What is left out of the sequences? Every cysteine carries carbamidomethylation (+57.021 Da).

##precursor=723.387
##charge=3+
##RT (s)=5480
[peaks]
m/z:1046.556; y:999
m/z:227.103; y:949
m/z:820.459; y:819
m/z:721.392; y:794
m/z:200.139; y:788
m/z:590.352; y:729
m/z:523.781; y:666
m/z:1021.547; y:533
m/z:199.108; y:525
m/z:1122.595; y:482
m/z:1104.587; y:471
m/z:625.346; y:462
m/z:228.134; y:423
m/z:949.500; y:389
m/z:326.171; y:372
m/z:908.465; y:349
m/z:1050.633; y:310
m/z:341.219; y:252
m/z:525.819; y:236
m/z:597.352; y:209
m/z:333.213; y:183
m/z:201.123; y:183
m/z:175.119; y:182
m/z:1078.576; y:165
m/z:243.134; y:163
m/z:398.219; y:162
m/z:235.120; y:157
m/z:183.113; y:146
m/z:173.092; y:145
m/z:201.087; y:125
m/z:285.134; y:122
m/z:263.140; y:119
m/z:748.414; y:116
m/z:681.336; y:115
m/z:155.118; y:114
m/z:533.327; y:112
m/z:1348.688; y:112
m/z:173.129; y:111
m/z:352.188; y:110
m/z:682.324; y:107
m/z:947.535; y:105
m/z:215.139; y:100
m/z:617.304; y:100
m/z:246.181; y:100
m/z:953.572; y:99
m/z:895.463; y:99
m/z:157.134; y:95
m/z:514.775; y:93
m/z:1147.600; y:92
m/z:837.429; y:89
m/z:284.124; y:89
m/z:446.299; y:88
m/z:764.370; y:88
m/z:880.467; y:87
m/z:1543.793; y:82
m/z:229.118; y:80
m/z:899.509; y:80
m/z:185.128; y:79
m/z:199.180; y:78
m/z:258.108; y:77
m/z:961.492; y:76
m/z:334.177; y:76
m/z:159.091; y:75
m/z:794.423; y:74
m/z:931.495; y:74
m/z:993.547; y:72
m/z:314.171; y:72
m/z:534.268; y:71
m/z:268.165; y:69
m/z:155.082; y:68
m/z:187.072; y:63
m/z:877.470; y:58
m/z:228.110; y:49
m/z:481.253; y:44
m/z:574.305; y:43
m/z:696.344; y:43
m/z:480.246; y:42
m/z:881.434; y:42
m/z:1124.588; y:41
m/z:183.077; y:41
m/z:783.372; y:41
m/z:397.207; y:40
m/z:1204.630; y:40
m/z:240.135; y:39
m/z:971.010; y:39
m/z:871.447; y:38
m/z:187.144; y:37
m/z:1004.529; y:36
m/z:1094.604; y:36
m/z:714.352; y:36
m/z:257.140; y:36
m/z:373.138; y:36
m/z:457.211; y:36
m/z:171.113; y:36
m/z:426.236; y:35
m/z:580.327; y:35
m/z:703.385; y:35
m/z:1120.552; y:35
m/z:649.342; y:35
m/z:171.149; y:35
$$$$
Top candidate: NLLFHPDALTPEVMGSLSVK
How sure: uncertain, 50%
Not ruled out: NLLFHPDAITPEVMGSLSVK, uncertain, 50%
Mass alone cannot separate the I and L versions.
Measured neutral mass: 2167.139 Da
Assigned peaks (first sequence): y2 +VK (246.181), y3 +S (333.213), y4 +L (446.299), y5 +S (533.327), y6 +G (590.352), y7 +M (721.392), y8 +V (820.459), y9 +E (949.500), y10 +P (1046.556), y10^2 (523.781), y11 +T (1147.600), y11^2 (574.305), y15 (1543.793), y18^2 +LFH (971.010), b2 +NL (228.134), b3 +L (341.219), b5 +FH (625.346), b7 +PD (837.429), b8 +A (908.465), b9 +L (1021.547), b10 +T (1122.595), b12 +PE (1348.688), y4-NH3^2 (215.139), y7-H2O (703.385), y9-H2O (931.495), y10-H2O^2 (514.775), b9-NH3 (1004.529), b10-H2O (1104.587), a2 (200.139), a5 (597.352), a8 (880.467), a9 (993.547), a10 (1094.604), internal AL-CO (157.134), internal TP-CO (171.113), internal SL-CO (173.129), internal SL-H2O (183.113), internal AL (185.128), internal DA (187.072), internal TP (199.108), internal SL (201.123), internal PE (227.103), internal EV (229.118), internal HP (235.120), internal FH-CO (257.140), internal PDA (284.124), internal FH (285.134), internal PEV (326.171), internal PDAL (397.207), internal LFH (398.219), internal PEVM (457.211)
Probably mixed in: AEGDPGIPHFVPPSSLAPLIR (3+), giving y1 (175.119), b2 (201.087), b3 (258.108), b4 (373.138), y9 (953.572), y10 (1050.633)

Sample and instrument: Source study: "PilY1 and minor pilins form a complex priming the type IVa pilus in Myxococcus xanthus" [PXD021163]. Sample source (organism): Myxococcus xanthus DK 1622. The sample: strain: DK1622 derivative. Cleavage enzyme: trypsin. Spectra from Q Exactive.